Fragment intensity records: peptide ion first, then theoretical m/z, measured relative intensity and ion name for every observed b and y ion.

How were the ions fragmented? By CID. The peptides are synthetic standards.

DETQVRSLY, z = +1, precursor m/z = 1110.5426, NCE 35
474.183 = 2% b4
538.298 = 3% y4
573.251 = 3% b5
637.367 = 3% y5
729.353 = 11% b6
765.425 = 2% y6
816.385 = 5% b7
866.473 = 48% y7
929.469 = 8% b8
995.516 = 100% y8

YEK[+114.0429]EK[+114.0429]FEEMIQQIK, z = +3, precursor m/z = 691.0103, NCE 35
258.661 = 3% y4 2+
260.197 = 6% y2
293.113 = 13% b2
315.203 = 3% y5 2+
380.723 = 2% y6 2+
388.255 = 17% y3
445.244 = 1% y7 2+
453.719 = 6% b5 2+
509.766 = 4% y8 2+
516.314 = 34% y4
527.254 = 25% b6 2+
535.251 = 17% b3
583.300 = 13% y9 2+
591.775 = 30% b7 2+
629.398 = 52% y5
656.296 = 34% b8 2+
664.294 = 16% b4
704.369 = 11% y10 2+
721.816 = 25% b9 2+
760.439 = 56% y6
768.890 = 27% y11 2+
778.359 = 25% b10 2+
842.388 = 14% b11 2+
889.481 = 100% y7
906.432 = 38% b5
954.480 = 7% y13 2+
962.959 = 52% b13 2+
1018.524 = 24% y8
1053.500 = 9% b6
1165.592 = 8% y9
1182.543 = 3% b7
1311.585 = 2% b8
1407.730 = 1% y10

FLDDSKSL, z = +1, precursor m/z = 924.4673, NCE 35
347.229 = 7% y3
376.187 = 7% b3
434.261 = 18% y4
491.214 = 16% b4
549.288 = 14% y5
578.246 = 54% b5
664.315 = 18% y6
706.341 = 77% b6
777.399 = 1% y7
793.373 = 100% b7

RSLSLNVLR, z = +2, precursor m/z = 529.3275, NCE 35
175.119 = 54% y1
244.140 = 8% b2
288.203 = 54% y2
357.224 = 4% b3
385.730 = 46% b7 2+
387.271 = 4% y3
442.272 = 8% b8 2+
444.257 = 17% b4
501.314 = 29% y4
557.341 = 8% b5
614.398 = 8% y5
671.383 = 29% b6
701.430 = 12% y6
770.452 = 46% b7
814.515 = 21% y7
883.536 = 100% b8
901.547 = 50% y8

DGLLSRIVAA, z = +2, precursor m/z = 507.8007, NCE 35
161.092 = 15% y2
260.160 = 6% y3
286.140 = 17% b3
321.682 = 2% b6 2+
365.235 = 1% y7 2+
373.245 = 2% y4
378.224 = 5% b7 2+
399.224 = 14% b4
421.777 = 4% y8 2+
427.758 = 31% b8 2+
450.287 = 2% y9 2+
463.277 = 100% b9 2+
486.256 = 6% b5
529.346 = 5% y5
616.378 = 29% y6
642.357 = 5% b6
729.462 = 28% y7
755.441 = 23% b7
854.509 = 87% b8
925.547 = 3% b9

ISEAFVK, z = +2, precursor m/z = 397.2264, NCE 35
147.113 = 4% y1
201.123 = 32% b2
246.181 = 3% y2
330.166 = 2% b3
340.684 = 9% y6 2+
464.287 = 14% y4
548.271 = 1% b5
593.329 = 99% y5
647.340 = 4% b6
680.361 = 100% y6

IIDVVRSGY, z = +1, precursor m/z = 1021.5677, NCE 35
342.202 = 4% b3
441.271 = 4% b4
482.236 = 4% y4
540.339 = 3% b5
581.304 = 3% y5
680.373 = 100% y6
696.440 = 18% b6
783.472 = 4% b7
795.400 = 7% y7
840.494 = 67% b8

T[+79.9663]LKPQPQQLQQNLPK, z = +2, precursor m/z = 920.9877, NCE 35
357.250 = 4% y3
423.200 = 2% b3
471.293 = 4% y4
597.336 = 6% y10 2+
599.351 = 4% y5
621.816 = 1% b10 2+
648.312 = 1% b5
661.365 = 2% y11 2+
709.891 = 89% y12 2+
727.410 = 6% y6
742.867 = 1% b12 2+
745.364 = 2% b6
773.939 = 66% y13 2+
799.409 = 3% b13 2+
830.481 = 68% y14 2+
840.494 = 5% y7
847.935 = 1% b14 2+
968.552 = 3% y8
1001.482 = 2% b8
1096.611 = 2% y9
1114.566 = 3% b9
1193.664 = 19% y10
1242.624 = 2% b10
1321.722 = 2% y11
1370.683 = 1% b11
1418.775 = 100% y12
1484.726 = 2% b12
1597.810 = 10% b13

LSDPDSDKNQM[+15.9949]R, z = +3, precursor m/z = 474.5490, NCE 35
201.123 = 10% b2
316.150 = 6% b3
346.679 = 1% y5 2+
404.193 = 1% y6 2+
447.709 = 6% y7 2+
450.213 = 1% y3
505.222 = 3% y8 2+
528.230 = 1% b5
553.748 = 78% y9 2+
564.256 = 1% y4
611.262 = 100% y10 2+
654.778 = 60% y11 2+

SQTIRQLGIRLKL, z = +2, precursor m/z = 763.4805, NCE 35
260.197 = 1% y2
529.382 = 2% y4
548.869 = 2% y9 2+
577.344 = 9% b10 2+
586.331 = 5% b5
605.411 = 2% y10 2+
633.886 = 9% b11 2+
642.466 = 9% y5
655.935 = 4% y11 2+
697.933 = 100% b12 2+
699.488 = 15% y6
714.389 = 4% b6
719.964 = 17% y12 2+
812.572 = 3% y7
827.473 = 2% b7
884.495 = 2% b8
940.630 = 5% y8
997.579 = 4% b9
1266.764 = 2% b11

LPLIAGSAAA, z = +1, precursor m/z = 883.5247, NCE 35
324.228 = 3% b3
376.183 = 1% y5
447.220 = 6% y6
508.349 = 20% b5
560.304 = 5% y7
565.371 = 13% b6
652.403 = 12% b7
673.388 = 15% y8
723.440 = 78% b8
770.441 = 8% y9
794.477 = 100% b9

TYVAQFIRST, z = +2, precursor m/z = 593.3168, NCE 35
207.098 = 6% y2
265.118 = 35% b2
363.199 = 60% y3
364.187 = 35% b3
376.208 = 1% y6 2+
411.727 = 1% y7 2+
435.224 = 15% b4
461.261 = 7% y8 2+
476.283 = 44% y4
490.272 = 39% b8 2+
533.788 = 100% b9 2+
542.793 = 31% y9 2+
563.282 = 24% b5
623.351 = 38% y5
710.351 = 15% b6
751.410 = 37% y6
822.447 = 62% y7
823.435 = 54% b7
921.515 = 52% y8
979.536 = 33% b8
1066.568 = 7% b9

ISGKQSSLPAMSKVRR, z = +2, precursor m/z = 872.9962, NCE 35
331.220 = 3% y2
386.240 = 15% b4
401.227 = 6% b8 2+
430.288 = 6% y3
472.777 = 3% y8 2+
485.272 = 3% b10 2+
514.298 = 38% b5
529.319 = 3% y9 2+
558.383 = 12% y4
572.835 = 15% y10 2+
594.308 = 3% b12 2+
601.330 = 29% b6
616.351 = 26% y11 2+
645.415 = 15% y5
658.356 = 6% b13 2+
680.380 = 35% y12 2+
688.362 = 15% b7
744.427 = 35% y13 2+
772.938 = 100% y14 2+
776.456 = 15% y6
785.940 = 24% b15 2+
801.446 = 68% b8
816.454 = 44% y15 2+
847.493 = 29% y7
898.499 = 6% b9
944.546 = 62% y8
969.536 = 9% b10
1057.630 = 32% y9
1100.577 = 12% b11
1144.662 = 21% y10
1187.609 = 6% b12
1231.694 = 18% y11
1315.704 = 3% b13
1359.753 = 9% y12
1414.772 = 9% b14
1570.873 = 88% b15

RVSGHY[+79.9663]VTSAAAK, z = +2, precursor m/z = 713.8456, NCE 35
218.150 = 8% y2
256.177 = 11% b2
289.187 = 12% y3
343.209 = 7% b3
360.224 = 6% y4
390.663 = 6% b6 2+
400.230 = 5% b4
440.197 = 11% b7 2+
447.256 = 17% y5
490.721 = 18% b8 2+
534.237 = 19% b9 2+
537.289 = 11% b5
542.745 = 2% y10 2+
548.304 = 26% y6
569.756 = 40% b10 2+
605.274 = 100% b11 2+
635.795 = 5% y12 2+
640.793 = 42% b12 2+
647.372 = 15% y7
780.319 = 7% b6
879.387 = 23% b7
890.402 = 9% y8
980.435 = 9% b8
1027.461 = 8% y9
1067.467 = 2% b9
1084.482 = 17% y10
1138.504 = 13% b10
1171.514 = 27% y11
1209.541 = 28% b11
1270.583 = 4% y12
1280.578 = 21% b12